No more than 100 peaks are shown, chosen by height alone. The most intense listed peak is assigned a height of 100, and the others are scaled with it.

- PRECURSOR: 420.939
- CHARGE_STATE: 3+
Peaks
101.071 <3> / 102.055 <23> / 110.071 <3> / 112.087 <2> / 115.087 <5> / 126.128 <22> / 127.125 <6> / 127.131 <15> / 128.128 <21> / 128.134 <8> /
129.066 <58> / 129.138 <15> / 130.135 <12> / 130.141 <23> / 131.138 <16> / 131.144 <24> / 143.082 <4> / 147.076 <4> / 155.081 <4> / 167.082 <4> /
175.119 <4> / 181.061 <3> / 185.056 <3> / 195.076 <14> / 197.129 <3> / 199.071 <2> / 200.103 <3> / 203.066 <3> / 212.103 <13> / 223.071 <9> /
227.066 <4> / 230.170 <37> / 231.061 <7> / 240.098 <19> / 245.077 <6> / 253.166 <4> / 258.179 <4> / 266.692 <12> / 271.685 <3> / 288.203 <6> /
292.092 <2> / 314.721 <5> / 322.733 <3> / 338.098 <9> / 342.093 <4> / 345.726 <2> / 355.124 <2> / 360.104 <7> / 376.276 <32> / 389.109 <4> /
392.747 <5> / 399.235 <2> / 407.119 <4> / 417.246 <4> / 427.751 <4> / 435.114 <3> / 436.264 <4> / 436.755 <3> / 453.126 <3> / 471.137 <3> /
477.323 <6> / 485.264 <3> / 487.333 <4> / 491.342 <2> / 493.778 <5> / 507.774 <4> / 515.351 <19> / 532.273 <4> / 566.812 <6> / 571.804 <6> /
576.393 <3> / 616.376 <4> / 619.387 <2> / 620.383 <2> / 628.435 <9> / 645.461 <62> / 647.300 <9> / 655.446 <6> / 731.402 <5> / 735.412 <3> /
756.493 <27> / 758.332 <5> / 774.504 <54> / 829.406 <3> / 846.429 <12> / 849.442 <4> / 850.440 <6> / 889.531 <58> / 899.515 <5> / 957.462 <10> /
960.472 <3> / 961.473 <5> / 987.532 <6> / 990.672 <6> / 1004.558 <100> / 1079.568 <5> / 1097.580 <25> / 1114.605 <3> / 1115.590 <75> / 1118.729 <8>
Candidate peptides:
1. AAGAGK[+229.1629]VTK[+229.1629] (tentative)
2. [+229.1629]-GSIELRK[+229.1629] (doubtful)
More than one sequence is compatible with the scan.
Neutral mass: 1259.795 Da
Peaks accounted for under the best match: 230.170 cleaved tag | 376.276 y(1) | 131.144 reporter ion | 130.141 reporter ion | 126.128 reporter ion | 128.128 reporter ion | 131.138 reporter ion | 129.138 reporter ion | 127.131 reporter ion | 130.135 reporter ion | 1118.729 y(7) | 128.134 reporter ion | 990.672 y(5) | 477.323 y(2) | 127.125 reporter ion | 392.747 b(7)(2+) | 115.087 a(2) | 143.082 b(2) | 200.103 b(3) | 576.393 y(3)

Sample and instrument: Organism: Homo sapiens. The peptides result from digestion with trypsin. The mass spectrometer used for acquisition was Q Exactive HF-X. These are deconvoluted peaks, so an ion of higher charge, the precursor included, can appear at its 1+ m/z.